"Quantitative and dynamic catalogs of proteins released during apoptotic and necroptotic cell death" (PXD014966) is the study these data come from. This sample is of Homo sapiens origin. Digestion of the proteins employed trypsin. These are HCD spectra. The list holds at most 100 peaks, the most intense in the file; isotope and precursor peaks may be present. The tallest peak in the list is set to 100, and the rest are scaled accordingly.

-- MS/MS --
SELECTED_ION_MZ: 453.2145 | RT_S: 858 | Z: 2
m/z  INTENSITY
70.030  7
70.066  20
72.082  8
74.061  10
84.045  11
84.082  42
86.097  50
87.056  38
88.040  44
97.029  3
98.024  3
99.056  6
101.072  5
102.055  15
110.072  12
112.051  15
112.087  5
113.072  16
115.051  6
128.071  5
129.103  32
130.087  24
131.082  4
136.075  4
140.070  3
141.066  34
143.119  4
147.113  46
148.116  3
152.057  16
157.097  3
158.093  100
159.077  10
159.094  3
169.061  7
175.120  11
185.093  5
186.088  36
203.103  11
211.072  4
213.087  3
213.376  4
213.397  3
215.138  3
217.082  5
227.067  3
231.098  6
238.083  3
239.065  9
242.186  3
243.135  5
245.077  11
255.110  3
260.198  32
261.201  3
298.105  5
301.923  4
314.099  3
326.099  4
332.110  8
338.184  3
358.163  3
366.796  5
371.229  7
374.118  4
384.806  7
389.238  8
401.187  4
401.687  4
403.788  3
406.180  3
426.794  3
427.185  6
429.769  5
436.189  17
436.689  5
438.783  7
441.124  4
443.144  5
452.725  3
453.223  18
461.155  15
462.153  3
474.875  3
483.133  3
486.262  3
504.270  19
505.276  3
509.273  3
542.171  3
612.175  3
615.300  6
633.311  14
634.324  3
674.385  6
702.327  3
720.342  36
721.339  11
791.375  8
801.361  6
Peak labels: 147.113 (y1 +K), 260.198 (y2 +I), 389.238 (y3 +E), 504.270 (y4 +D), 633.311 (y5 +E), 720.342 (y6 +S), 791.375 (y7 +A), 186.088 (b2 +NA), 129.103 (y1-H2O), 130.087 (y1-NH3), 242.186 (y2-H2O), 371.229 (y3-H2O), 486.262 (y4-H2O), 615.300 (y5-H2O), 702.327 (y6-H2O), 169.061 (b2-NH3), 255.110 (b3-H2O), 87.056 (a1), 158.093 (a2), 131.082 (internal AS-CO), 141.066 (internal AS-H2O), 159.077 (internal AS), 215.138 (internal EI-CO), 217.082 (internal SE), 227.067 (internal ED-H2O), 243.135 (internal EI), 245.077 (internal ED), 314.099 (internal SED-H2O), 332.110 (internal SED), 358.163 (internal DEI), 374.118 (internal EDE), 461.155 (internal SEDE), 84.045 (E-H2O immonium), 84.082 (K-NH3 immonium), 86.097 (L/I immonium), 88.040 (D immonium), 102.055 (E immonium), 148.116 (y1 13C), 261.201 (y2 13C), 505.276 (y4 13C), 721.339 (y6 13C)
Proposed peptide: NASEDEIK
Probability: 0.99
PTMs: none | Chemical formula: C36H60N10O17 | Monoisotopic mass: 904.4138 Da | Precursor error: +0.7 ppm | Intensity explained: 66% | Bond coverage: 7 of 7 | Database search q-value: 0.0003 | Source protein: DnaJ homolog subfamily C member 7 (DNAJC7, Q99615) | Position in protein: 391-398 | Organism: Homo sapiens | Measured neutral mass: 904.414 Da